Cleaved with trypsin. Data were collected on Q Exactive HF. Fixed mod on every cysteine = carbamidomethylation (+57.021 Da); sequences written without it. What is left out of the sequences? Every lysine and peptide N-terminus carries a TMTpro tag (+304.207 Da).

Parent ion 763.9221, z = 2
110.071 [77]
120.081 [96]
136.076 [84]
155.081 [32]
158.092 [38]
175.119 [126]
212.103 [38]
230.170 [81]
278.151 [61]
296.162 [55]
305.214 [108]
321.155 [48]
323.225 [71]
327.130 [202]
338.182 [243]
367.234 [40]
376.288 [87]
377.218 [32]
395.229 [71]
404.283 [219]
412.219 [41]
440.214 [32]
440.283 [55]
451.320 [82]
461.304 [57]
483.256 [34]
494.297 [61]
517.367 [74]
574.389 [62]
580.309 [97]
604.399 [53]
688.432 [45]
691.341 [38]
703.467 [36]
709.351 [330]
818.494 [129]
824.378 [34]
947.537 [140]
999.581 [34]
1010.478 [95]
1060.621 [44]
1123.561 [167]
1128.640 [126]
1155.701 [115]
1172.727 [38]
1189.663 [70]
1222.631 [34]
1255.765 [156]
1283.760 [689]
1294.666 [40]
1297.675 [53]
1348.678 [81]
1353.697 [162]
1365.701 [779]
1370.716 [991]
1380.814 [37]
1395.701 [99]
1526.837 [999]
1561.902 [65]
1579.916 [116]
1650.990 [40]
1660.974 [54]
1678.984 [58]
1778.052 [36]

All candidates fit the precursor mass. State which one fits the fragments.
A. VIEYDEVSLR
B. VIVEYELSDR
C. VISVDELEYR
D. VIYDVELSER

The answer is VISVDELEYR, option C. b and y ions matched in the spectrum: 5 for A, 5 for B, 15 for C and 5 for D.

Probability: 99%
Identified fragments: 136.076 = Y immonium | 158.092 = y1-NH3 | 175.119 = y1 | 305.214 = intact tag | 321.155 = y2-NH3 | 338.182 = y2 | 376.288 = a1 | 404.283 = b1 | 517.367 = b2 | 580.309 = y4 | 604.399 = b3 | 691.341 = y5-H2O | 703.467 = b4 | 709.351 = y5 | 818.494 = b5 | 824.378 = y6 | 947.537 = b6 | 1010.478 = y8 | 1060.621 = b7 | 1123.561 = y9 | 1189.663 = b8 | 1526.837 = p